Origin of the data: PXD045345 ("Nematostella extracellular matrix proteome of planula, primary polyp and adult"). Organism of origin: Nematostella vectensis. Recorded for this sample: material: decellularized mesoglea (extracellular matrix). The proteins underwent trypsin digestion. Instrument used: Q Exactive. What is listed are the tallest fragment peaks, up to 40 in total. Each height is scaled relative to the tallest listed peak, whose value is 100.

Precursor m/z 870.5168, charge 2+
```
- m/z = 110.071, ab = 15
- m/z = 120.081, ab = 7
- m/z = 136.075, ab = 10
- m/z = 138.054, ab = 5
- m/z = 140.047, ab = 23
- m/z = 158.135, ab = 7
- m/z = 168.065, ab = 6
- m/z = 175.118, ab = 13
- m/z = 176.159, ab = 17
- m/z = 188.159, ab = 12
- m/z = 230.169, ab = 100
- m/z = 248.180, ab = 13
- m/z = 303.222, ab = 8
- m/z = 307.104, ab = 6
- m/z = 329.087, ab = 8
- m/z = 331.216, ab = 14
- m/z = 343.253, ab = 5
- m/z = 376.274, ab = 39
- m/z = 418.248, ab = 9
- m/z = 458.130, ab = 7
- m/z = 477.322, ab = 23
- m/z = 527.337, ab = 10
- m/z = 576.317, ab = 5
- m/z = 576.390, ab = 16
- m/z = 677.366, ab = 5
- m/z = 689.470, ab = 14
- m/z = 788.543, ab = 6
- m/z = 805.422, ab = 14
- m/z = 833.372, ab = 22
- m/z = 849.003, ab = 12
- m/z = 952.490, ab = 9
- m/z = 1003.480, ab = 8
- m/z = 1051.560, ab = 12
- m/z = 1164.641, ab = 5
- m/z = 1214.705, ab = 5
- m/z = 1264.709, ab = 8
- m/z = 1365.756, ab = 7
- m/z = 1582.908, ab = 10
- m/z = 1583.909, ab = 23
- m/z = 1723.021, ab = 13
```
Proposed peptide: (tmt)-TSTGTQFVIVTK(tmt) [almost certain]
PTMs: a TMT 6/10/11-plex tag on the N-terminus and a TMT 6/10/11-plex tag on K12 | Mass error: -2.5 ppm | Matched intensity: 52% | Bond coverage: 10 of 11 | Precursor neutral mass: 1739.019 Da | Order taken from the database: T3-G4
Peaks accounted for: cleaved tag = 230.169 | y1 = 376.274 | y2 = 477.322 | y3 = 576.390 | b6 = 805.422 | b1 = 331.216 | y4 = 689.470 | b8 = 1051.560 | b2 = 418.248 | b7 = 952.490 | a1 = 303.222 | imm(F) = 120.081 | y5 = 788.543 | b9 = 1164.641 | b5 = 677.366 | b4 = 576.317